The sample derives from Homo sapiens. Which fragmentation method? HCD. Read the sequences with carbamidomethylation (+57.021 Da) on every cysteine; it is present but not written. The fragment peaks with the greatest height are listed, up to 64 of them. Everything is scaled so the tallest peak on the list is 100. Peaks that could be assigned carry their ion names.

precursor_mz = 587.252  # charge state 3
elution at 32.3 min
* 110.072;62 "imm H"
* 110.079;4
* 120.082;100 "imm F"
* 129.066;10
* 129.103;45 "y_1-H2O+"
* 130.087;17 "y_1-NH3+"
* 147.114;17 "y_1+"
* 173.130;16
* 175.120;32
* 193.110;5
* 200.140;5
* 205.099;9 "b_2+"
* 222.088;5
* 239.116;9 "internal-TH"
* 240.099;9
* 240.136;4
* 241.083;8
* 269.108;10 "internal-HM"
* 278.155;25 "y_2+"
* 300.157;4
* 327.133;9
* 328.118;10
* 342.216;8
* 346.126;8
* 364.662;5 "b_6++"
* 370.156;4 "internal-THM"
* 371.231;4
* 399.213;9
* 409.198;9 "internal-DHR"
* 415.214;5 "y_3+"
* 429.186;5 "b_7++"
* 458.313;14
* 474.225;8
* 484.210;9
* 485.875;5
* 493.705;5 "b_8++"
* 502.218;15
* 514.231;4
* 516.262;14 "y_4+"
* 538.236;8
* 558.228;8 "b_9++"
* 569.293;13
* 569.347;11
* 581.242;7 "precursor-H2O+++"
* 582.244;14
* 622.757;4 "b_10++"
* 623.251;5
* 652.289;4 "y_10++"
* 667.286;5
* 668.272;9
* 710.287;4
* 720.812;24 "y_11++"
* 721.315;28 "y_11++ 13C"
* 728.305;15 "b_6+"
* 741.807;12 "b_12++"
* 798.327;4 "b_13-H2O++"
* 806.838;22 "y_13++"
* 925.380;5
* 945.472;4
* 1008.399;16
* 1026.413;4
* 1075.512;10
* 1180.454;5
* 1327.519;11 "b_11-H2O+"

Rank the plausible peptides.
FGDHRDEEEETHMK - 0.99